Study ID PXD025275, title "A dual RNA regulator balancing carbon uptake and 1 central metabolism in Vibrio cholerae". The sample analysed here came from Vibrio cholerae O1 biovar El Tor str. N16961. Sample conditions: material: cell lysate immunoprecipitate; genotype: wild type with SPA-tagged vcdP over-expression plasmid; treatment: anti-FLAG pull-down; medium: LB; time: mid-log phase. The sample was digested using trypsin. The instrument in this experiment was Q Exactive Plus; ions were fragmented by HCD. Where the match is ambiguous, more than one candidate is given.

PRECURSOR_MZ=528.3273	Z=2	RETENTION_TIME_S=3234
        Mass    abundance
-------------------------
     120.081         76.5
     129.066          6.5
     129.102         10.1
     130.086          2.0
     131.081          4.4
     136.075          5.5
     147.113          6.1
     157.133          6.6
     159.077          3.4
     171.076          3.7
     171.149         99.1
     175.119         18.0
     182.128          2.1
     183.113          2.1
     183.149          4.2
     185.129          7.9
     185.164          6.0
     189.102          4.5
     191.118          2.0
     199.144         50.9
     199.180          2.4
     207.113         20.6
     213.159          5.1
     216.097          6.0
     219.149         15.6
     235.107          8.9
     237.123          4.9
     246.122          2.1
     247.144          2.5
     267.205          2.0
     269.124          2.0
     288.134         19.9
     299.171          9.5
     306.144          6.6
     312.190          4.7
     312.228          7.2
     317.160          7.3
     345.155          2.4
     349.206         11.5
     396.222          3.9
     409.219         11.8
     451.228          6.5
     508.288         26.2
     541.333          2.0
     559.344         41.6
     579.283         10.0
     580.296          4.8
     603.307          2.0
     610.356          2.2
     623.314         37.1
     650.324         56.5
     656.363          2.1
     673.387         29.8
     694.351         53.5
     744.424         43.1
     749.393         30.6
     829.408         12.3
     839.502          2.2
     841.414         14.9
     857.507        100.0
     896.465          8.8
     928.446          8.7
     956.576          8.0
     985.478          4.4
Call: VVLANPLTTK (confident)
Molecular formula: C48H86N12O14; Monoisotopic mass: 1054.6386 Da; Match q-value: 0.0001; Protein: Glutamate decarboxylase, putative (VC_1149, Q9KSV7); Precursor neutral mass: 1054.640 Da
Assigned peaks:
129.102 y1-H2O+
130.086 y1-NH3+
147.113 y1+
157.133 internal LA-CO
171.149 a2+
185.129 internal LA
185.164 internal VL-CO
199.144 b2+
213.159 internal VL
299.171 internal LAN
312.190 internal PLT
312.228 b3+
349.206 y3+
396.222 internal LANP
541.333 y5-H2O+
559.344 y5+
656.363 y6-NH3+
673.387 y6+
744.424 y7+
839.502 y8-H2O+
857.507 y8+
956.576 y9+